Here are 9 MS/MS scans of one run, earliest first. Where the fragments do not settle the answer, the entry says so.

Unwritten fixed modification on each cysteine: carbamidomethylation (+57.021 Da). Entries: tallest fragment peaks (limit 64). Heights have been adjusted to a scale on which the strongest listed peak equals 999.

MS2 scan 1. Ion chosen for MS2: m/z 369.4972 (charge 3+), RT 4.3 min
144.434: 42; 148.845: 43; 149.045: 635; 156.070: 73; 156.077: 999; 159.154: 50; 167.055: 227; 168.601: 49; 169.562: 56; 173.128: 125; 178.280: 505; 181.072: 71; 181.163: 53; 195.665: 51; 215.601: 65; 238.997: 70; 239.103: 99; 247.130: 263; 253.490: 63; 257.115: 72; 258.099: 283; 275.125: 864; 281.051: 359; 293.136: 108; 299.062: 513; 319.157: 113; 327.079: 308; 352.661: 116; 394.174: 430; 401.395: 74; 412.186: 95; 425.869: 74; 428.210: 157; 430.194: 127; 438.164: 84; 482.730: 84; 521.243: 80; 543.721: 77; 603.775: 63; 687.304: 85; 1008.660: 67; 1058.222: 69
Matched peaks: no assignments
Top candidate: no confident match
Measured neutral mass: 1105.470 Da

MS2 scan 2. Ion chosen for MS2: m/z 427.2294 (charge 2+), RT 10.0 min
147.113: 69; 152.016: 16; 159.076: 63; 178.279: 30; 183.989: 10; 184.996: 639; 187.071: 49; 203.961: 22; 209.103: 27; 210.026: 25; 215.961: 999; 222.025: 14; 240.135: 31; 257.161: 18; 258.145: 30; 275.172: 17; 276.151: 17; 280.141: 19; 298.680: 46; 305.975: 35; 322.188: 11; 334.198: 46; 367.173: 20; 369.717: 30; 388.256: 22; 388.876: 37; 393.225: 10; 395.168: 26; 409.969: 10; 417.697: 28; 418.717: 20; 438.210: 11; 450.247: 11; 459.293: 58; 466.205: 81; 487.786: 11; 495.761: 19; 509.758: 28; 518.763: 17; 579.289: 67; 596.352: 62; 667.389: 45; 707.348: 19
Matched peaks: no assignments
Top candidate: none found
Measured neutral mass: 852.444 Da

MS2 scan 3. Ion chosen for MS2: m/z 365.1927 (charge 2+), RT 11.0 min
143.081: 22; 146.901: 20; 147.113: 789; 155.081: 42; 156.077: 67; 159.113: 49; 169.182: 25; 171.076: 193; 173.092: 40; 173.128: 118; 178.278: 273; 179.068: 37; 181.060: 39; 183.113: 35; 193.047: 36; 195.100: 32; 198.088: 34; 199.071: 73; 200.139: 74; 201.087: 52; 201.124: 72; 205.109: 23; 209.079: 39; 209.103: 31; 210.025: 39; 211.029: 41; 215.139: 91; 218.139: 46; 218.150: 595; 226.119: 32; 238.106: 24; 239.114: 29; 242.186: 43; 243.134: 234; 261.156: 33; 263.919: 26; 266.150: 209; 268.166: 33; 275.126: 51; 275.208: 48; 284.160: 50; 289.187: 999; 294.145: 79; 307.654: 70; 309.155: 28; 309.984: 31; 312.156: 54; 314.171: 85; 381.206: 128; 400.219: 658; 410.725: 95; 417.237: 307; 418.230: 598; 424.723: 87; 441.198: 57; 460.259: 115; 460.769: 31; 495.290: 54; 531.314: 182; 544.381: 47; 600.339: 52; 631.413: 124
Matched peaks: no assignments
Top candidate: no peptide assigned
Measured neutral mass: 728.371 Da

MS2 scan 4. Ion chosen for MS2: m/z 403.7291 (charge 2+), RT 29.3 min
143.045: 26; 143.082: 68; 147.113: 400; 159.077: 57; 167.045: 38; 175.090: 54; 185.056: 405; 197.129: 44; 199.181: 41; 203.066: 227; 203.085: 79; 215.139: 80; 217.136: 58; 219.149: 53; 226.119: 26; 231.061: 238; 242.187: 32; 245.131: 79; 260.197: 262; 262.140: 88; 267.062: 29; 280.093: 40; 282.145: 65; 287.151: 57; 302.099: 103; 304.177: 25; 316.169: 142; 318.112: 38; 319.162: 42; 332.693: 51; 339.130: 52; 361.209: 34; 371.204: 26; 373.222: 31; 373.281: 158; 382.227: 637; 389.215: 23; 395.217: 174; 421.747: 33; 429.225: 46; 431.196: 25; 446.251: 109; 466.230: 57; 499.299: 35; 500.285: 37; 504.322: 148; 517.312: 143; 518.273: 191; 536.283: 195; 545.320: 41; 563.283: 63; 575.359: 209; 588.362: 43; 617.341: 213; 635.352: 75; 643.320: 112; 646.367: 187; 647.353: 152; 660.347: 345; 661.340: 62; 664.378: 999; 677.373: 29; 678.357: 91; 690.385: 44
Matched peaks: no assignments
Top candidate: no peptide assigned
Measured neutral mass: 805.444 Da
Seems to contain ions of: DDAMLLK, charge 2, m/z 403.21; its peaks: y1 147.113, b2 231.061, y2 260.197, b3 302.099, y3 373.281, y4 504.322, y5 575.359, y6 690.385

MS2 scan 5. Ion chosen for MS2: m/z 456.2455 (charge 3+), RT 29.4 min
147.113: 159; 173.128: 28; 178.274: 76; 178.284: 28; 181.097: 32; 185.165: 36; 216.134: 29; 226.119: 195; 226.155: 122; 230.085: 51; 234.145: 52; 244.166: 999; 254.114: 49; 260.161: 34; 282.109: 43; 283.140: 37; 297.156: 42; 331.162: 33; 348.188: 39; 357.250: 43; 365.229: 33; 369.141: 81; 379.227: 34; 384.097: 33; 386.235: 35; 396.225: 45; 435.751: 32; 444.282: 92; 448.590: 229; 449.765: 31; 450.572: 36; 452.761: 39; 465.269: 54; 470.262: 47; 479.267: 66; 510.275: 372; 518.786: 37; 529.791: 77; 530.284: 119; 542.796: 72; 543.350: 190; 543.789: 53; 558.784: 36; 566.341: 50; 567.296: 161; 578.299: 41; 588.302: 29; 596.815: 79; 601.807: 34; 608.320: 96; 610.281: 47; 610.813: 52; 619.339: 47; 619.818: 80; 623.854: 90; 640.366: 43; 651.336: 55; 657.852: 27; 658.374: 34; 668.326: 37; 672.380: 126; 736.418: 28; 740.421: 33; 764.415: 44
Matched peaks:
147.113 → y1 +K
234.145 → y2 +S
348.188 → y3 +N
610.281 → y5 +FD
379.227 → b6 2+
452.761 → b7 2+ +F
510.275 → b8 2+ +D
567.296 → b9 2+ +N
610.813 → b10 2+ +S
216.134 → y2-H2O
331.162 → y3-NH3
596.815 → y10-H2O 2+
530.284 → b4-NH3
740.421 → b6-NH3
558.784 → b9-NH3 2+
601.807 → b10-H2O 2+
450.572 → precursor-NH3 3+
Top candidate: RRSFPLFDNSK
Chance of being right: 0.85
PTMs: none; Formula: C61H95N19O17; Calculated monoisotopic mass: 1365.7153 Da; Cleavages seen: 5 of 10; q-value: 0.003; Measured neutral mass: 1365.715 Da

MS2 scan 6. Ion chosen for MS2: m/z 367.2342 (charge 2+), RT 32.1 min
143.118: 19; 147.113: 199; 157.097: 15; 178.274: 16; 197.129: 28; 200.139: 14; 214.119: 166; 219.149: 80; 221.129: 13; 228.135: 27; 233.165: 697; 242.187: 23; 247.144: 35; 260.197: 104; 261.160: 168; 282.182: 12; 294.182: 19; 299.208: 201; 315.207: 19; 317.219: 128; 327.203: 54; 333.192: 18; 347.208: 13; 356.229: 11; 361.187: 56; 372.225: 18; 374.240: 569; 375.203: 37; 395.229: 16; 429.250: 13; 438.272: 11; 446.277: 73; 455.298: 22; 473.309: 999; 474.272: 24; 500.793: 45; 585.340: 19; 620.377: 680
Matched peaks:
147.113 → y1 +K
260.197 → y2 +I
317.219 → y3 +G
374.240 → y4 +G
473.309 → y5 +V
620.377 → y6 +F
261.160 → b2 +IF
474.272 → b5 +VGG
242.187 → y2-H2O
299.208 → y3-H2O
356.229 → y4-H2O
233.165 → a2
446.277 → a5
157.097 → int. VG
214.119 → int. VGG
219.149 → int. FV-CO
228.135 → int. GGI
247.144 → int. FV
327.203 → int. VGGI
361.187 → int. FVGG
Top candidate: IFVGGIK
Chance of being right: 0.90
PTMs: none; Formula: C36H60N8O8; Calculated monoisotopic mass: 732.4534 Da; Cleavages seen: 6 of 6; Measured neutral mass: 732.454 Da

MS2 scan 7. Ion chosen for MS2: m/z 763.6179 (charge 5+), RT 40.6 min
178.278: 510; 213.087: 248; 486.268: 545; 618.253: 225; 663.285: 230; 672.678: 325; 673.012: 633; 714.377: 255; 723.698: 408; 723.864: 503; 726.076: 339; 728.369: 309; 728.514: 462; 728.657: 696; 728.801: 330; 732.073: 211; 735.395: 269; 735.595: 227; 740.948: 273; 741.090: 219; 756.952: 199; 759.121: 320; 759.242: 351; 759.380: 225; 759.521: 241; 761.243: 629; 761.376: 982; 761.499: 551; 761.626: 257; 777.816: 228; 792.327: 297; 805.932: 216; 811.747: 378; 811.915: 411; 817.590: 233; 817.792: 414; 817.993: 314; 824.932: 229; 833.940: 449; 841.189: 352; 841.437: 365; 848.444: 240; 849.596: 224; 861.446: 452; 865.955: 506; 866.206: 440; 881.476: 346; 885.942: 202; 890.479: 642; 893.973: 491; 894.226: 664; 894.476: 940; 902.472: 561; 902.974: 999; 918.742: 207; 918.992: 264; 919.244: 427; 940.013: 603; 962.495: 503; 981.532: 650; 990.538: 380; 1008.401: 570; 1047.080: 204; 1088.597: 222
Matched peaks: no assignments
Top candidate: unknown
Measured neutral mass: 3813.053 Da

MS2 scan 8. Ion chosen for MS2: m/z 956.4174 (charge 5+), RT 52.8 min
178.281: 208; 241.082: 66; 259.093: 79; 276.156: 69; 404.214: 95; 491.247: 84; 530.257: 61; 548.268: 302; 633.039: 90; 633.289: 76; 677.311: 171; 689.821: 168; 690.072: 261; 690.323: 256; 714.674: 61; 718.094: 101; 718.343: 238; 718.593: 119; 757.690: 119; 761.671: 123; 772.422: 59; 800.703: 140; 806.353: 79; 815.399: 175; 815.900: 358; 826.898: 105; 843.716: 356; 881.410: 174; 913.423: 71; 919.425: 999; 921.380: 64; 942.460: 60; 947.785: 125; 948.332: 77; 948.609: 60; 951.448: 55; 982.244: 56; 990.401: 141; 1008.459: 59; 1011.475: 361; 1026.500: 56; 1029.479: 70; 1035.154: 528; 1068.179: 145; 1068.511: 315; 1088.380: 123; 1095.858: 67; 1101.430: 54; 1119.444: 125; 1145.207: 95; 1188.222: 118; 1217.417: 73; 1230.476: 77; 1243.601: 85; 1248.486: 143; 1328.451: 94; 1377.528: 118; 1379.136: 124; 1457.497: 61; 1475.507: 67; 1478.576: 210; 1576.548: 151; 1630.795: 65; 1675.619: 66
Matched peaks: no assignments
Top candidate: unidentified
Measured neutral mass: 4777.051 Da

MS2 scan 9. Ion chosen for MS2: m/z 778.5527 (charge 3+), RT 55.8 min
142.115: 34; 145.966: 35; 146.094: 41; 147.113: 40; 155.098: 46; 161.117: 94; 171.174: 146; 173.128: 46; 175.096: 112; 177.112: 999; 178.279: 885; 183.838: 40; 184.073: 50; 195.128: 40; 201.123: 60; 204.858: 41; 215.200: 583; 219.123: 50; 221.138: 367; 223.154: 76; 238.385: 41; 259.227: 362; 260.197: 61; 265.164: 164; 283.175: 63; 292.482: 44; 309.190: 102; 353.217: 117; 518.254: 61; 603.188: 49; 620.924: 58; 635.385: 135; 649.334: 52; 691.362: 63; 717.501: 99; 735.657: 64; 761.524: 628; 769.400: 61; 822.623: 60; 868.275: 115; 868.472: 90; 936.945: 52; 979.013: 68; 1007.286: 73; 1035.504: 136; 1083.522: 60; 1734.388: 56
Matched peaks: no assignments
Top candidate: no peptide assigned
Measured neutral mass: 2332.636 Da

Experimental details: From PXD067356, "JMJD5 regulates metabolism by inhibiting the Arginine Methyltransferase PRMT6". The study covers Homo sapiens and Mus musculus. Recorded for this sample: genotype: JMJD5 catalytically dead mutant. The protease used was trypsin. Fragmentation: HCD; instrument: Orbitrap Fusion Lumos.